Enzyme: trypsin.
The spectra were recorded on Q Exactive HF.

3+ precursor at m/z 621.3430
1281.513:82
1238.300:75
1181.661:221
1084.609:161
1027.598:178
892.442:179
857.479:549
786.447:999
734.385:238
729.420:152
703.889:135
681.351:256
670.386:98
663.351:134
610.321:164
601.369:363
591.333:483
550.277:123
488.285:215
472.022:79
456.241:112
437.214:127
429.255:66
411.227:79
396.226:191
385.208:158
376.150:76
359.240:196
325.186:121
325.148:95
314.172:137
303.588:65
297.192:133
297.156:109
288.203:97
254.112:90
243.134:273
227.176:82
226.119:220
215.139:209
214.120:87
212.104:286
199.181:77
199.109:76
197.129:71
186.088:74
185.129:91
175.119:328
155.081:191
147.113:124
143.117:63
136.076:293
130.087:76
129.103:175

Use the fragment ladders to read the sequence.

With a charge of 3+, the precursor at m/z 621.3430 amounts to 1861.007 Da as a neutral molecule.

y ladder as read from the C-terminus, with water plus a proton (19.018) as the base:
y1 175.119: +156.101 = R
y2 288.203: +113.084 = L/I
y3 359.240: +71.037 = A
y4 488.285: +129.045 = E
y5 601.369: +113.084 = L/I
y6 729.420: +128.051 = Q
y7 786.447: +57.027 = G
y8 857.479: +71.032 = A
y10 1027.598: +170.119 = possibly A + V, or G + L/I
y11 1084.609: +57.011 = G
y12 1181.661: +97.052 = P
The whole peptide (MH+) lies 680.35 above the last y ion, matching a gap of unknown composition

b series, N-terminal residue first, counted from a proton (1.007):
b2 243.134: +242.127 = possibly E + L/I, or K + N
b3 314.172: +71.038 = A
b4 385.208: +71.036 = A
b5 456.241: +71.033 = A
b7 610.321: +154.080 = possibly G + P
b8 681.351: +71.030 = A
b? 892.442: +211.091 = possibly N + P

Between the cleavages of b 892.442 and y 1027.598, by the precursor mass: 57.02 = G
Between the cleavages of b 892.442 and y 857.479, by the precursor mass: 113.10 = L/I

Reading, N- to C-terminus: <242.127>AAA<154.080>APGGLAGQLEALR (unresolved stretches are given as masses). Leu and Ile weigh the same, so both are written L.

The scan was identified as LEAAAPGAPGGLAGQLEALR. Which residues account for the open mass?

The gap of 242.127 is LE, calculated 242.127.
The gap of 154.080 is PG, calculated 154.074.
The whole peptide comes to 1861.006 Da, against 1861.007 measured.

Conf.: confident, 99%
Peak identities: 175.12 = y1, 288.20 = y2, 359.24 = y3, 488.29 = y4, 601.37 = y5, 729.42 = y6, 786.45 = y7, 857.48 = y8, 1027.60 = y10, 1084.61 = y11, 1181.66 = y12, 591.33 = y12(2+), 703.89 = y15(2+), 243.13 = b2, 314.17 = b3, 385.21 = b4, 456.24 = b5, 610.32 = b7, 681.35 = b8, 892.44 = b11, 663.35 = b8-H2O, 215.14 = a2, 155.08 = internal PG, 185.13 = internal LA, 186.09 = internal GQ, 212.10 = internal PGG, 214.12 = internal AAA, 226.12 = internal APG, 297.16 = internal AAPG, 325.19 = internal PGGL, 396.23 = internal PGGLA, 437.21 = internal PGAPGG